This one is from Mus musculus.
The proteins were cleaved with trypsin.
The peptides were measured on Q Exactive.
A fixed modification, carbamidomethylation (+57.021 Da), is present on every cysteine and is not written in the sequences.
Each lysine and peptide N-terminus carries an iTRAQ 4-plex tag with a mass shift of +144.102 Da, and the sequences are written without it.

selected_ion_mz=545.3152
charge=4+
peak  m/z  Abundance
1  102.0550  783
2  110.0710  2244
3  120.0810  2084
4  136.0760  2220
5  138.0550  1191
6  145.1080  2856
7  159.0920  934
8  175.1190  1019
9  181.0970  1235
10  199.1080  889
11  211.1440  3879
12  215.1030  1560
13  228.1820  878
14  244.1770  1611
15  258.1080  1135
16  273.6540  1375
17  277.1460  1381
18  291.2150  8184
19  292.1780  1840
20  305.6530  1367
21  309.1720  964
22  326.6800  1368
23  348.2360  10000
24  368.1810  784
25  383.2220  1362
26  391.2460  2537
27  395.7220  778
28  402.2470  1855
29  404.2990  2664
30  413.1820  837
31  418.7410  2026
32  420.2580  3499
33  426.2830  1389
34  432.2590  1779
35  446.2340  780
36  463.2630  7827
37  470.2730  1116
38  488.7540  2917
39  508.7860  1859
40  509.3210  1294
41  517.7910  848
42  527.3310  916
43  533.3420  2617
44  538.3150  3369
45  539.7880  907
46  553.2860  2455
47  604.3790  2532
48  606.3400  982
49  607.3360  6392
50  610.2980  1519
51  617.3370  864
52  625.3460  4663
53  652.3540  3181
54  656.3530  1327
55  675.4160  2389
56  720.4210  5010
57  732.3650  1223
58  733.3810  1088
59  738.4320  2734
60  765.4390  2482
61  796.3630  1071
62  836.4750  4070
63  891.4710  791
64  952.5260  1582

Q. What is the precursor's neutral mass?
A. From (m/z − 1.00728) × 4 we get 2177.232 Da.

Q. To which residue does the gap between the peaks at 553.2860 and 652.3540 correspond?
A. A difference of 99.0680 is observed; it matches valine (V), residue mass 99.0684.

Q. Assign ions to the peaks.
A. 291.2150 = y1 +K, 420.2580 = y2 +E, 533.3420 = y3 +L, 604.3790 = y4 +A, 675.4160 = y5 +A, 553.2860 = b4, 277.1460 = b4^2, 652.3540 = b5 +V, 326.6800 = b5^2, 765.4390 = b6 +L, 383.2220 = b6^2, 836.4750 = b7 +A, 418.7410 = b7^2, 517.7910 = b9^2 +PT, 402.2470 = y2-18, 508.7860 = b9-18^2, 102.0550 = imm(E), 110.0710 = imm(H), 145.1080 = intact tag

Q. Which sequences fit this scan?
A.
  GHVDVLAPTVQELAALEK: secure, 99%

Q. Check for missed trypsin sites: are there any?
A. No site was missed.

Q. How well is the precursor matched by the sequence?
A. The error is +0.8 ppm relative to the theoretical m/z of 545.3148.

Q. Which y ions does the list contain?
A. y1, y2, y3, y4 and y5.

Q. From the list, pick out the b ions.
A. b4, b5, b6, b7 and b9.